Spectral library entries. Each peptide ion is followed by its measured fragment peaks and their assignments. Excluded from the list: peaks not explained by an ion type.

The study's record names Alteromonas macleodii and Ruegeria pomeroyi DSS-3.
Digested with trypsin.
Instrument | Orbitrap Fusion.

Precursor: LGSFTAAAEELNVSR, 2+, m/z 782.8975
171.113 ... 31 b2 | 175.119 ... 31 y1 | 228.134 ... 37 int. LN |
240.134 ... 18 b3-H2O | 258.144 ... 20 b3 | 301.150 ... 28 int. NVS |
475.265 ... 18 y4 | 588.348 ... 20 y5 | 717.389 ... 28 y6 |
846.432 ... 46 y7 | 917.466 ... 89 y8 | 988.503 ... 100 y9 |
1059.540 ... 72 y10 | 1160.592 ... 57 y11
Match probability: 99%